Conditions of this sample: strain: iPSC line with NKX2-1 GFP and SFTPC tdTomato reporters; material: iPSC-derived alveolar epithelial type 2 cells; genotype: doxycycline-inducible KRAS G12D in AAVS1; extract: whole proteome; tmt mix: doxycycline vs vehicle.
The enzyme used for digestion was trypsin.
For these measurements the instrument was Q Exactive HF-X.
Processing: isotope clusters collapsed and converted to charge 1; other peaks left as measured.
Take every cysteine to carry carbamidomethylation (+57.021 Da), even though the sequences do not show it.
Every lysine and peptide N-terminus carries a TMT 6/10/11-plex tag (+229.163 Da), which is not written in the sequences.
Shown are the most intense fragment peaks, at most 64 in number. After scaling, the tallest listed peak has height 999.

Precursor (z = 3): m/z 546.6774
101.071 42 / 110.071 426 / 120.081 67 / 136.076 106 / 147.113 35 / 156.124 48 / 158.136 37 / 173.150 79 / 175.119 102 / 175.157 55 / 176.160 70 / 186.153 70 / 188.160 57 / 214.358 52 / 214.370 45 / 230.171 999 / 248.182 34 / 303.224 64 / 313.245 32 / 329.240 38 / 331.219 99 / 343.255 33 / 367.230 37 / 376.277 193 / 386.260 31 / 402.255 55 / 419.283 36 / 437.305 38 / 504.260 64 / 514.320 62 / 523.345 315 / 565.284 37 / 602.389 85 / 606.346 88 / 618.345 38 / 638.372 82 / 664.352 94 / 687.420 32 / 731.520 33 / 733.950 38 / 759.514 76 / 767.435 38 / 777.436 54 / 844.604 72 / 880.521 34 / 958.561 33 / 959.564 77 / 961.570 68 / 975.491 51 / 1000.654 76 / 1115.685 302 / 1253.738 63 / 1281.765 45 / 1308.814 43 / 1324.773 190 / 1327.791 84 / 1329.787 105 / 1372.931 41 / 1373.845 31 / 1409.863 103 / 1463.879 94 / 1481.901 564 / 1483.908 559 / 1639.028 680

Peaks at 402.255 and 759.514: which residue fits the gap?
The observed gap, 357.259, agrees with the residue mass of lysine (K) with a TMT 6/10/11-plex tag, 357.258.

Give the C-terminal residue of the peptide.
It is lysine (K).

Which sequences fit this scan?
TAKLQDFK [near certain, 99%]

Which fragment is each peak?
376.277 y1 | 523.345 y2 | 638.372 y3 | 331.219 b1 | 402.255 b2 | 759.514 b3 | 1000.654 b5 | 1115.685 b6 | 303.224 a1 | 731.520 a3 | 101.071 immonium Q | 120.081 immonium F | 230.171 intact tag

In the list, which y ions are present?
y1, y2 and y3.

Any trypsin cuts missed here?
The enzyme failed to cut after K3, giving a count of 1.

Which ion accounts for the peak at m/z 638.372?
Peak at m/z 638.372, assigned y3: the last 3 residues (DFK), charge 1+.

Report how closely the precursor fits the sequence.
We calculate m/z 546.6780, so the error is -1.0 ppm.